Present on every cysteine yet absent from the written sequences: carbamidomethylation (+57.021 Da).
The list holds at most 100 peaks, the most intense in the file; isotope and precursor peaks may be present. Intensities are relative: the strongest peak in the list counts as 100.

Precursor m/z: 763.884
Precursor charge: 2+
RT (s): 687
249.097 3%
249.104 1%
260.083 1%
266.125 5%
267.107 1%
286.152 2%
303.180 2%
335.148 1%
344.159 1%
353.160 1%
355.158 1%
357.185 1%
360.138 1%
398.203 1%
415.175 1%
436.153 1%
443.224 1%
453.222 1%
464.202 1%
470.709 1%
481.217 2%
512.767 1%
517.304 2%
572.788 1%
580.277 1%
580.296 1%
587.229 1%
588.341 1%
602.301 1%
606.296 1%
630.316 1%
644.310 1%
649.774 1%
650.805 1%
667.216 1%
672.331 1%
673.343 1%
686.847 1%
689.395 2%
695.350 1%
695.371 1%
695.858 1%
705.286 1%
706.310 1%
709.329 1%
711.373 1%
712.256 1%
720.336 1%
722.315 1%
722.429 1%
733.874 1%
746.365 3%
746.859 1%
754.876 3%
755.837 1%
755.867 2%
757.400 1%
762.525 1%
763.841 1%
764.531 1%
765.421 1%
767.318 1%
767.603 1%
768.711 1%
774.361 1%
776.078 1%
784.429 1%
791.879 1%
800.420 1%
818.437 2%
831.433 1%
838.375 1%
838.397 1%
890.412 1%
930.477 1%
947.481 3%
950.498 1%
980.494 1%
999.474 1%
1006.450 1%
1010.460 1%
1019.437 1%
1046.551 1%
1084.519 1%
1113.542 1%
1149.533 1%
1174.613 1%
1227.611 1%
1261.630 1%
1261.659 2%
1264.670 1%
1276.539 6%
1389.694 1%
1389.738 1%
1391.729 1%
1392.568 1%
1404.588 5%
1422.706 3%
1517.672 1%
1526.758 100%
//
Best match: HQSQVEETATLQR
Conf.: very strong, 99%
Mods: none; Bonds covered: 10 of 12; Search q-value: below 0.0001; Protein's organism: Mus musculus
Identified fragments:
303.18 → y2
588.34 → y5
689.40 → y6
818.44 → y7
947.48 → y8
1046.55 → y9
1174.61 → y10
1261.63 → y11
1389.69 → y12
695.35 → y12^2
266.13 → b2
353.16 → b3
481.22 → b4
709.33 → b6
838.38 → b7
1010.46 → b9
286.15 → y2-NH3
800.42 → y7-H2O
686.85 → y12-NH3^2
249.10 → b2-NH3
335.15 → b3-H2O
453.22 → a4
754.88 → precursor-H2O^2
1526.76 → precursor

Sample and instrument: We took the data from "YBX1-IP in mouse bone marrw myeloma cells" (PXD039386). The biological material was derived from Mus musculus. Recorded for this sample: material: bone marrow myeloma cells; treatment: immunoprecipitation with anti-YBX1 antibody; extract: YBX1 immunoprecipitate, in-gel trypsin digest. Proteins were subjected to digestion with trypsin. MS instrument: Q Exactive HF | fragmentation: CID.